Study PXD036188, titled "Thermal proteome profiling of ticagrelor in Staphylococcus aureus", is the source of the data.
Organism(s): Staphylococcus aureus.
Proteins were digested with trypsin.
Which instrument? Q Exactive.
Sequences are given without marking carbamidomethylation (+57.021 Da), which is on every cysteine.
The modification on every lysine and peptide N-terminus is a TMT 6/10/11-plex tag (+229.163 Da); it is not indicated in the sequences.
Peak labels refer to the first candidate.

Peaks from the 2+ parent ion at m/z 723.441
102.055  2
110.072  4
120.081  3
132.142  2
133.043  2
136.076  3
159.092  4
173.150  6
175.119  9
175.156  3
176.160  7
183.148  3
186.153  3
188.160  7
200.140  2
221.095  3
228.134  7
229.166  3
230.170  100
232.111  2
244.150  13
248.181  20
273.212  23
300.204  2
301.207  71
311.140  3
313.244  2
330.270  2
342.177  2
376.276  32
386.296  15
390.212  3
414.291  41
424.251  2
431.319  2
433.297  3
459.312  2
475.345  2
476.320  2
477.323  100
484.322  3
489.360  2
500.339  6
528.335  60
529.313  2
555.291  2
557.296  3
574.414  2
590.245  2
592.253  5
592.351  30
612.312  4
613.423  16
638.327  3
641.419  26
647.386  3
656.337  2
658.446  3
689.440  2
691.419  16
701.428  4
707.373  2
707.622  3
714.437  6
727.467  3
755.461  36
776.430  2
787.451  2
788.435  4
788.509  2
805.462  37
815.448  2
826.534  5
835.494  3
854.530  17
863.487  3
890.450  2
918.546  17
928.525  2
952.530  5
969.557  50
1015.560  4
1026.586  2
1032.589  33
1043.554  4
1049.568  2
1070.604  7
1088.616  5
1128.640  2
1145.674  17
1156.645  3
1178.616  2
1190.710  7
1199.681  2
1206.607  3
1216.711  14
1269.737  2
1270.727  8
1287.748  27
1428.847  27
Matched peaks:
- 200.140: IN-CO internal
- 228.134: IN internal
- 230.170: cleaved tag
- 273.212: a1
- 301.207: b1
- 342.177: NIN internal
- 376.276: y1
- 386.296: a2
- 414.291: b2
- 459.312: y2-H2O
- 477.323: y2
- 500.339: a3
- 528.335: b3
- 592.351: y3
- 613.423: a4
- 641.419: b4
- 691.419: y4
- 714.437: p-H2O 2+
- 727.467: a5
- 755.461: b5
- 787.451: y5-H2O
- 788.435: y5-NH3
- 805.462: y5
- 826.534: a6
- 854.530: b6
- 918.546: y6
- 952.530: b7-NH3
- 969.557: b7
- 1015.560: y7-NH3
- 1032.589: y7
- 1070.604: b8
- 1128.640: y8-NH3
- 1145.674: y8
Matches:
* AININVDTK (99%)
Monoisotopic mass: 1444.8655 Da
Intensity explained: 74%
Backbone bonds with an ion: 8 of 8
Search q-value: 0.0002
Residues the ladder does not order: none